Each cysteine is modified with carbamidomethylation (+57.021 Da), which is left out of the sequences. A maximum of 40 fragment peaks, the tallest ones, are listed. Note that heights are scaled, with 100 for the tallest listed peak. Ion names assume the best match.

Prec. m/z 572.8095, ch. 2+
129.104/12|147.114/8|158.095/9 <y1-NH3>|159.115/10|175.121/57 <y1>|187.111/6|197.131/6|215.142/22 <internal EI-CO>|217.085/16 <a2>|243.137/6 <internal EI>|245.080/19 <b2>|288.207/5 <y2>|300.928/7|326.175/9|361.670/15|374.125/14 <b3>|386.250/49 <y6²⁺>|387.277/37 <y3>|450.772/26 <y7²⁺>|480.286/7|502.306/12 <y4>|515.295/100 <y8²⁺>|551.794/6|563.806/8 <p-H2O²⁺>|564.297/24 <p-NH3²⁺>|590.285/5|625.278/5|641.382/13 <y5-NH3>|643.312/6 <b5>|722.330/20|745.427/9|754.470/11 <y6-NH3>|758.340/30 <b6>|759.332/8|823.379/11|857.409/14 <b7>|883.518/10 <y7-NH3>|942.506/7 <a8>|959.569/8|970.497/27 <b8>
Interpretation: DEEIRDVIR (almost certain)
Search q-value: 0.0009 | Order not fixed by the main ion series: I4-R5

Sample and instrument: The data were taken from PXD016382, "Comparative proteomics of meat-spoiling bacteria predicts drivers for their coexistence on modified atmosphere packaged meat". Sample details: material: bacterial cells; medium: meat simulation medium; time: exponential growth phase. The digest was prepared with trypsin. These are HCD spectra acquired on Q Exactive HF-X.